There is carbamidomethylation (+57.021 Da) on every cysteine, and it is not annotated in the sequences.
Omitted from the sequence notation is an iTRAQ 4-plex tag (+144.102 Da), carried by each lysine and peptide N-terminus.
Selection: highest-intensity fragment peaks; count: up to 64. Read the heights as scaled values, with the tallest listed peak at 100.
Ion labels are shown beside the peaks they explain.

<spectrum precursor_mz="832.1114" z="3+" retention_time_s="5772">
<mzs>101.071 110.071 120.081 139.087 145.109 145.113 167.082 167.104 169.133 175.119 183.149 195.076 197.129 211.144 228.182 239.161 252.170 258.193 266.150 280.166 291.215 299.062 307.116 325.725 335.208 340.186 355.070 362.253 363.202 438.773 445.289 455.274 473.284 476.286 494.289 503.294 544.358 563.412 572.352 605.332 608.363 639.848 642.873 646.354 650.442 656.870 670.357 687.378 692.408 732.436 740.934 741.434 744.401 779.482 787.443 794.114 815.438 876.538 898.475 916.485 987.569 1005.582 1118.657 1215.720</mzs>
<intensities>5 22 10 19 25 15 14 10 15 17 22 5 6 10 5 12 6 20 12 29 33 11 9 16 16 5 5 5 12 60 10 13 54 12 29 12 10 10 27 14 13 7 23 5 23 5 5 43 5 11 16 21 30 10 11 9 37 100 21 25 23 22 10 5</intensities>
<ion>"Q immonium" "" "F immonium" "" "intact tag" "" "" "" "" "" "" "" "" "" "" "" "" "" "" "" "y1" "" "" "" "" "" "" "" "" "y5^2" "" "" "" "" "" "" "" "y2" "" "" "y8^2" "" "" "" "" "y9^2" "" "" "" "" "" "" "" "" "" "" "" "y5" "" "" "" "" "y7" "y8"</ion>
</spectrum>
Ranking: {"NNTKCFEPPQNNQAKK": "90%"}
Mods: only the fixed ones
Calculated monoisotopic mass: 2493.3245 Da
Precursor error: -4.9 ppm
Backbone bonds with an ion: 6 of 15
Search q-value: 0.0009
Organism: Mus musculus

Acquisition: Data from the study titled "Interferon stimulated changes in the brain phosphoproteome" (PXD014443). The sample was prepared from Mus musculus. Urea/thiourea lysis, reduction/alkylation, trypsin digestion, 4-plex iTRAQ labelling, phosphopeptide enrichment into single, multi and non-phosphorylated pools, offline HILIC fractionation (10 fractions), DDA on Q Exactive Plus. Recorded for this sample: material: primary astrocytes; extract: singly phosphorylated peptides; fraction: 2. Digestion was done with trypsin.